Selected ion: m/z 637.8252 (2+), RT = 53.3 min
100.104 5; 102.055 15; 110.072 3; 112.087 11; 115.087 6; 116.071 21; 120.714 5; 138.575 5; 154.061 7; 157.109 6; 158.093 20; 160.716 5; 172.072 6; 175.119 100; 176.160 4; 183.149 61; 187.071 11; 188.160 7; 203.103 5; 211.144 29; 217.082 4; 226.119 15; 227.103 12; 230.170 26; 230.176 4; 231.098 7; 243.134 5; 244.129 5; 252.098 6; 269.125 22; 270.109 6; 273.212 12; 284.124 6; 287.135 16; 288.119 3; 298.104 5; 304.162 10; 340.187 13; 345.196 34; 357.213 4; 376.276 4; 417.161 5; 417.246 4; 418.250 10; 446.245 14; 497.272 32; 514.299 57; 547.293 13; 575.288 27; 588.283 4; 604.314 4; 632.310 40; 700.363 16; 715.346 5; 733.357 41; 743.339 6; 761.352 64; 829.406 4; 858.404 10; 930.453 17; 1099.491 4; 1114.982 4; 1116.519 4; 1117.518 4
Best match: (tmt)-DTEGEPIER
Estimated probability: 99%
Modified residues: a TMT 6/10/11-plex tag on the N-terminus
Formula: C50[13C]4H88N13[15N]O21
Calculated monoisotopic mass: 1273.6353 Da
Precursor mass error: +0.4 ppm
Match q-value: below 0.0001
Measured neutral mass: 1273.636 Da
Fragment annotation:
m/z 102.055: immonium E
m/z 112.087: immonium R-17
m/z 157.109: y1-18
m/z 158.093: y1-17
m/z 175.119: y1
m/z 183.149: PI-28 internal
m/z 187.071: EG internal
m/z 203.103: TE-28 internal
m/z 211.144: PI internal
m/z 227.103: EP internal
m/z 230.170: intact tag
m/z 231.098: TE internal
m/z 243.134: IE internal
m/z 270.109: TEG-18 internal
m/z 284.124: GEP internal
m/z 287.135: y2-17
m/z 288.119: TEG internal
m/z 304.162: y2
m/z 340.187: EPI internal
m/z 345.196: b1
m/z 417.161: TEGE internal
m/z 417.246: y3
m/z 418.250: a2
m/z 446.245: b2
m/z 497.272: y4-17
m/z 514.299: y4
m/z 547.293: a3
m/z 575.288: b3
m/z 604.314: a4
m/z 632.310: b4
m/z 700.363: y6
m/z 733.357: a5
m/z 743.339: b5-18
m/z 761.352: b5
m/z 829.406: y7
m/z 858.404: b6
m/z 930.453: y8

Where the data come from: The sample material stems from Drosophila melanogaster. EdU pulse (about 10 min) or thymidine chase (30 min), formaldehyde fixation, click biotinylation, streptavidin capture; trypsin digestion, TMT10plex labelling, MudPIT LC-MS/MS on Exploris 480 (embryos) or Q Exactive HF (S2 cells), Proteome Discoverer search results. Experimental condition: material: whole embryos; time: 3-5 h after egg laying (post-MZT); extract: iPOND streptavidin pull-down of EdU-labelled nascent chromatin; multiplexed conditions: EdU pulse and thymidine chase replicates. Proteins were proteolysed with trypsin. Spectra were acquired by HCD fragmentation.